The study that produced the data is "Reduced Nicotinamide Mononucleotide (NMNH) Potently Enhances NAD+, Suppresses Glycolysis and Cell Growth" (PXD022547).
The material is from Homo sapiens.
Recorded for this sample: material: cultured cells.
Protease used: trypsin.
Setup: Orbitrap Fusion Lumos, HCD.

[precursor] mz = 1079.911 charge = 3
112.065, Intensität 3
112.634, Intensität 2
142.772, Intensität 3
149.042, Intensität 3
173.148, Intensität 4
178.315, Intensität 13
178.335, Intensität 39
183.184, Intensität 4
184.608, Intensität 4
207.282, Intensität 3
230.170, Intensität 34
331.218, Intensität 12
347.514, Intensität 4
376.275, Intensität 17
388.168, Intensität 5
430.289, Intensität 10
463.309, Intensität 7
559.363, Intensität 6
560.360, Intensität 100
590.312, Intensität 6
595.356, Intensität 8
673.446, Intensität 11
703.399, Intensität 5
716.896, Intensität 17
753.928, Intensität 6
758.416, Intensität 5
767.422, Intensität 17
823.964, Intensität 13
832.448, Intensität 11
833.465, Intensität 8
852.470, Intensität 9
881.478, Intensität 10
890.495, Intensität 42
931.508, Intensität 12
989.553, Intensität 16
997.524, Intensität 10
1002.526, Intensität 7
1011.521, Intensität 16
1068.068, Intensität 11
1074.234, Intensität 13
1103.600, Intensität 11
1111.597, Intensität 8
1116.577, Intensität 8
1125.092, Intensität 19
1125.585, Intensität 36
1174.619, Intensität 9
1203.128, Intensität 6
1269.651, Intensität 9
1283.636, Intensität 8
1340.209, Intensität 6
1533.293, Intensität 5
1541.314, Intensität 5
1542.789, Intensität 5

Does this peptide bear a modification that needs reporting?
Yes, it is modified: a TMT 6/10/11-plex tag on the N-terminus, carbamidomethylation on C3, a TMT 6/10/11-plex tag on K6, carbamidomethylation on C14, carbamidomethylation on C19 and a TMT 6/10/11-plex tag on K23.

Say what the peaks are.
whole tag	230.17
b(1)	331.22
y(1)	376.28
internal C(+57.02)LN	388.17
b(2)	430.29
y(2)	463.31
y(3)	560.36
b(3)	590.31
b(6)++	595.36
y(4)	673.45
b(4)	703.40
b(8)++	716.90
b(9)-H2O++	758.42
b(9)++	767.42
b(10)++	823.96
b(5)	832.45
y(5)	833.47
b(11)++	852.47
y(6)	890.50
b(13)++	931.51
y(7)	989.55
b(14)-H2O++	1002.53
b(14)++	1011.52
b(15)++	1068.07
precursor-NH3+++	1074.23
y(8)	1103.60
b(16)-NH3++	1116.58
b(16)++	1125.09
b(16)++ iso1	1125.59
b(17)++	1174.62
b(18)++	1203.13

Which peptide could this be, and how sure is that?
(+229.16)-TVC(+57.02)IEK(+229.16)NETLGGTC(+57.02)LNVGC(+57.02)IPSK(+229.16) - high, 99%

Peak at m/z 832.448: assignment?
m/z 832.448 represents b(5), namely the first 5 residues (TVCIE), charge 1+.

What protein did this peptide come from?
Dihydrolipoyl dehydrogenase, mitochondrial (DLD, P09622), residues 67 to 89.